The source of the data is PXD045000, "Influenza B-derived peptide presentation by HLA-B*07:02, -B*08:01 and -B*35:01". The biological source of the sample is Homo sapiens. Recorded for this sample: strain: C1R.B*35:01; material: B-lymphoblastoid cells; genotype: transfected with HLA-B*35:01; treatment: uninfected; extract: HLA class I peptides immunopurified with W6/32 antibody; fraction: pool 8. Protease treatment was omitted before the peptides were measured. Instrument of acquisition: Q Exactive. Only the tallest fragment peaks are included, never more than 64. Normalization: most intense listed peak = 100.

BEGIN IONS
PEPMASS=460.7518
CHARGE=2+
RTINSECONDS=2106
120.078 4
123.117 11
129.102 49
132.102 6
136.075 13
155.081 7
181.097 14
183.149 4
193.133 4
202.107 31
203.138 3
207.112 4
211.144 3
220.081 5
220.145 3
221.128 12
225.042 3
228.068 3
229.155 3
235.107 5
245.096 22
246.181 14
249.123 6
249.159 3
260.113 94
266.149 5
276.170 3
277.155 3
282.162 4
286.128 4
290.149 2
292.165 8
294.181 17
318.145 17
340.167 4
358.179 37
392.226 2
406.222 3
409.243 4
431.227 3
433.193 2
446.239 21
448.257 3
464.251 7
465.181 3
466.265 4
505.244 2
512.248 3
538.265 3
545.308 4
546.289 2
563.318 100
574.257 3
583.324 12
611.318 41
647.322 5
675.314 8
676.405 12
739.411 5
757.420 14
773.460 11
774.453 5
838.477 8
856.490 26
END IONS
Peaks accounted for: 246.181 (y2) | 409.243 (y3) | 466.265 (y4) | 563.318 (y5) | 282.162 (y5 2+) | 676.405 (y6) | 773.460 (y7) | 245.096 (b2) | 358.179 (b3) | 512.248 (b5) | 675.314 (b6) | 229.155 (y2-NH3) | 448.257 (y4-H2O) | 546.289 (y5-NH3) | 181.097 (b2-CH4SO) | 294.181 (b3-CH4SO) | 340.167 (b3-H2O) | 611.318 (b6-CH4SO) | 739.411 (b7-CH4SO) | 647.322 (a6) | 318.145 (PGY internal) | 431.227 (LPGY internal) | 446.239 (PGYK internal) | 136.075 (imm Y)
Possible sequences:
* M(ox)PLPGYKV (confidence 99%)
Formula: C43H69N9O11S
Calculated mass: 919.4837 Da
Mass error: +5.8 ppm
Bonds covered: 6 of 7
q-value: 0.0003
Source protein: Plastin-3 (PLS3, P13797)
Location: 46-53
Precursor neutral mass: 919.489 Da